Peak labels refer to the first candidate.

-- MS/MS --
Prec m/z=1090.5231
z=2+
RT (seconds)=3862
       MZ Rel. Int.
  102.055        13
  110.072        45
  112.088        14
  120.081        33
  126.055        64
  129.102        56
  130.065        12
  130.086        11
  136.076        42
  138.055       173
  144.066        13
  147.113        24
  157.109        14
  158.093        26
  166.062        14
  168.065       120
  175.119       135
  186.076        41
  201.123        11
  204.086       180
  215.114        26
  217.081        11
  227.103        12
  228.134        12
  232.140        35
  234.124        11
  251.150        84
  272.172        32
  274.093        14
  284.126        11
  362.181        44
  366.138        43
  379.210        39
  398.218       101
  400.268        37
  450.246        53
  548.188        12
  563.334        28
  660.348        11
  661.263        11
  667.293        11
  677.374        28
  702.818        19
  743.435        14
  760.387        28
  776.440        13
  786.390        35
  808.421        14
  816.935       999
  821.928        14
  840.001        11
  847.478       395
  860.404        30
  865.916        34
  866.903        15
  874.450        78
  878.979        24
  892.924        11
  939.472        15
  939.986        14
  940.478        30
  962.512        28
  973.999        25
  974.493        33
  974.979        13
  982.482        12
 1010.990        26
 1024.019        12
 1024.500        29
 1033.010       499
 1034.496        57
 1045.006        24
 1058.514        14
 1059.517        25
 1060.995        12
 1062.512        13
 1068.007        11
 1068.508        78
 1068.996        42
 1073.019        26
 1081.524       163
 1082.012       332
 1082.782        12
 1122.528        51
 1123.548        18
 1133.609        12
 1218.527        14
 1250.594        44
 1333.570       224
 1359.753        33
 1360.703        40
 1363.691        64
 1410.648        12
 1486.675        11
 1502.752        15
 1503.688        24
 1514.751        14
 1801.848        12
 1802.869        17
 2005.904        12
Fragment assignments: y1 +R at 175.119 | y2 +G at 232.140 | y3 +F at 379.210 | y4 +A at 450.246 | y5 +L at 563.334 | y6 +N at 677.374 | y7 +V at 776.440 | y8 +A at 847.478 | y9 +D at 962.512 | y10 +C(cam) at 1122.528 | y11 +Q at 1250.594 | y12 +L at 1363.691 | y13(2+) +R at 760.387 | y14(2+) +L at 816.935 | y15(2+) +D at 874.450 | y17(2+) +SE at 982.482 | y18(2+) +T at 1033.010 | b2 +DT at 217.081 | b5 +SED at 548.188 | b6 +L at 661.263 | b9 +RLQ at 1058.514 | b10 +C(cam) at 1218.527 | b11 +D at 1333.570 | b11(2+) at 667.293 | b12(2+) +A at 702.818 | b13 +V at 1503.688 | b15(2+) +NL at 865.916 | b16 +A at 1801.848 | b18 +FG at 2005.904 | y1-H2O at 157.109 | y1-NH3 at 158.093 | y2-NH3 at 215.114 | y3-NH3 at 362.181 | y6-NH3 at 660.348 | y13-NH3 at 1502.752 | y14-NH3(2+) at 808.421 | y18-H2O(2+) at 1024.019 | y18-NH3(2+) at 1024.500 | b13-NH3 at 1486.675 | b16-NH3(2+) at 892.924 | precursor-H2O(2+) at 1081.524 | precursor-NH3(2+) at 1082.012 | int(NL) at 228.134 | imm E at 102.055 | imm R-NH3 at 112.088 | imm F at 120.081
Shortlist:
1. DTSEDLRLQC(cam)DAVNLAFGR (99%)
Modifications: carbamidomethylation on C10; Chemical formula: C90H146N28O33S; Calculated mass: 2179.0328 Da; Bonds covered: 17 of 18; Source protein: Tektin-4 (TEKT4, Q8WW24); Taxon: Homo sapiens; Observed mass: 2179.032 Da

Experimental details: Species sampled: Homo sapiens. Experimental condition: material: ejaculated spermatozoa. The proteins were cleaved with trypsin. Fragment ions were generated by HCD.